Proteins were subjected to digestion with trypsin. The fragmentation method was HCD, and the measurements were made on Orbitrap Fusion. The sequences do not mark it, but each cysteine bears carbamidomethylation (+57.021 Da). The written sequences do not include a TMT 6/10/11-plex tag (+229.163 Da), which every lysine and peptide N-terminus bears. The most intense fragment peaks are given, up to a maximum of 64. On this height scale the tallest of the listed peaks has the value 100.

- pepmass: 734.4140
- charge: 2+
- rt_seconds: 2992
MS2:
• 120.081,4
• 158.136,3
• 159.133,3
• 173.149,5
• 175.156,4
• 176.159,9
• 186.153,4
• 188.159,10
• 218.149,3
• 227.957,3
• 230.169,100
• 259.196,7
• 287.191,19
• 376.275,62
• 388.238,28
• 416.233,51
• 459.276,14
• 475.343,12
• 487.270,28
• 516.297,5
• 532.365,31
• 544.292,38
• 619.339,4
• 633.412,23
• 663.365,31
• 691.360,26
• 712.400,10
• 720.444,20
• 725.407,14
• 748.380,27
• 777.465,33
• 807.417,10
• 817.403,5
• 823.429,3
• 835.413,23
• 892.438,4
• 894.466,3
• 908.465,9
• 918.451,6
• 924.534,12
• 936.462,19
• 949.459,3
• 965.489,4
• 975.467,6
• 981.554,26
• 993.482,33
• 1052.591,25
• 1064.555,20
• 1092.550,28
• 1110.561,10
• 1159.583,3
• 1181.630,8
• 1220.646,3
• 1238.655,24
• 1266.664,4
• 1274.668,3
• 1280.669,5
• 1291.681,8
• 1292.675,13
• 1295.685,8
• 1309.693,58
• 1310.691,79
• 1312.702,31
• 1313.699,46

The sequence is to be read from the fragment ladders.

A neutral mass of 1466.813 Da follows from the precursor at m/z 734.4140 with charge 2+.

We read the y series from the C-terminus, starting from water plus a proton (19.018):
y1 376.275: +357.257 = K(+229.16)
y2 475.343: +99.068 = V
y3 532.365: +57.022 = G
y4 633.412: +101.047 = T
y5 720.444: +87.032 = S
y6 777.465: +57.021 = G
y7 924.534: +147.069 = F
y8 981.554: +57.020 = G
y9 1052.591: +71.037 = A
y10 1181.630: +129.039 = E
Going from the last y ion to the whole peptide (MH+): 286.19 = G with the terminal +229.16

b ions: N-terminus first, starting mass one proton (1.007):
b1 287.191: +286.184 = G with the terminal +229.16
b2 416.233: +129.042 = E
b3 487.270: +71.037 = A
b4 544.292: +57.022 = G
b5 691.360: +147.068 = F
b6 748.380: +57.020 = G
b7 835.413: +87.033 = S
b8 936.462: +101.049 = T
b9 993.482: +57.020 = G
b10 1092.550: +99.068 = V
Between the last b ion and the whole peptide (MH+ - H2O): 357.26 = K(+229.16)

GEAGFGSTGVK, calculated mass 1466.813 Da, is the peptide that was matched.

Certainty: 0.99
Ion assignments:
- imm. F, 120.081
- whole tag, 230.169
- a1+, 259.196
- b1+, 287.191
- y1+, 376.275
- a2+, 388.238
- b2+, 416.233
- a3+, 459.276
- y2+, 475.343
- b3+, 487.270
- a4+, 516.297
- y3+, 532.365
- b4+, 544.292
- y4+, 633.412
- a5+, 663.365
- b5+, 691.360
- y5+, 720.444
- prec-H2O++, 725.407
- b6+, 748.380
- y6+, 777.465
- a7+, 807.417
- b7-H2O+, 817.403
- b7+, 835.413
- a8+, 908.465
- b8-H2O+, 918.451
- y7+, 924.534
- b8+, 936.462
- a9+, 965.489
- b9-H2O+, 975.467
- y8+, 981.554
- b9+, 993.482
- y9+, 1052.591
- a10+, 1064.555
- b10+, 1092.550
- y10+, 1181.630